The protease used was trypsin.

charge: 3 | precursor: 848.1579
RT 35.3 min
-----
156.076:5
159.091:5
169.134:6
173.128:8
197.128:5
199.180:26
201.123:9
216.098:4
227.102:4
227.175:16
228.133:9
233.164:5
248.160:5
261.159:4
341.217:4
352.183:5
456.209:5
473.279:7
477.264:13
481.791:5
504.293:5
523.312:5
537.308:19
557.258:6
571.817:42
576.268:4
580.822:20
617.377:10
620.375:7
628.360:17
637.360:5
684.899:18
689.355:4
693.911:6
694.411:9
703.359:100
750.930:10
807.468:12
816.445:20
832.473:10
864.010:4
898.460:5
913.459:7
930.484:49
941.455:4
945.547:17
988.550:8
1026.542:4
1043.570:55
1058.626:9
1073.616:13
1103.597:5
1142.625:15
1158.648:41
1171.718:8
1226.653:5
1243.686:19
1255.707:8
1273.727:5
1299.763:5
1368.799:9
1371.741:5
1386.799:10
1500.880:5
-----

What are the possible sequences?
1) ILPVGIHISQLQSILNLPETQTK [confident]

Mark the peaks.
169.134 internal PV-CO; 173.128 internal IS-CO; 197.128 internal PV; 199.180 a2; 201.123 internal IS; 216.098 internal SQ; 227.102 internal PE; 227.175 b2; 228.133 internal LN; 248.160 y2; 341.217 internal ILN; 352.183 y6^2+; 456.209 internal PETQ; 477.264 y4; 504.293 internal PVGIH; 557.258 internal PETQT; 617.377 internal PVGIHI; 684.899 b13-H2O^2+; 693.911 b13^2+; 694.411 b13^2+ iso1; 703.359 y6; 816.445 y7; 864.010 b16^2+; 913.459 y8-NH3; 930.484 y8; 1026.542 y9-NH3; 1043.570 y9; 1058.626 b10; 1158.648 y21^2+; 1171.718 b11; 1226.653 y11-NH3; 1243.686 y11; 1299.763 b12; 1368.799 b13-H2O; 1371.741 y12; 1386.799 b13

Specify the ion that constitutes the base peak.
m/z 703.359 is identified as y6, representing the last 6 residues (PETQTK), charge 1+.

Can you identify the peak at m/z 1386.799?
The peak at m/z 1386.799 is the ion b13, which here means the first 13 residues (ILPVGIHISQLQS), charge 1+.